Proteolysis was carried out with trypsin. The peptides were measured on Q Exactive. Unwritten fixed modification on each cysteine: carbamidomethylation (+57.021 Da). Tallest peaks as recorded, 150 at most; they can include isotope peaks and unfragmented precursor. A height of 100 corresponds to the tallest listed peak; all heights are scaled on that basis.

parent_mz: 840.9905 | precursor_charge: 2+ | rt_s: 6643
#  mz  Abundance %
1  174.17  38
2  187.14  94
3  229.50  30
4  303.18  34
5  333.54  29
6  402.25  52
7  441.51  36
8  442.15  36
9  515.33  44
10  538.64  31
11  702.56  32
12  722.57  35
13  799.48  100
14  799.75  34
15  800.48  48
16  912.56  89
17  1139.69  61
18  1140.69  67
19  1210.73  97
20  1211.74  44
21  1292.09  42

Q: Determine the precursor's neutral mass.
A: 1679.966 Da, the result of (m/z minus 1.00728) times 2.

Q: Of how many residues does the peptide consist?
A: Length: 15 residues.

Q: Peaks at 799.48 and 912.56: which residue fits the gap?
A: Observed 113.08, residue mass 113.08, matched to leucine or isoleucine (L/I).

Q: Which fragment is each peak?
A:
303.18	y2
402.25	y3
515.33	y4
799.48	y7
912.56	y8
1139.69	y10
1210.73	y11
187.14	a2
800.48	y7+i
1140.69	y10+i
1211.74	y11+i

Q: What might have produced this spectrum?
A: TLQQANLLNAVIVQR
Confidence: very strong, 99%

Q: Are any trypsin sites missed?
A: No site was missed.

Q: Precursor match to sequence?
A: The theoretical value, m/z 840.9914, yields a relative error of -1.1 ppm.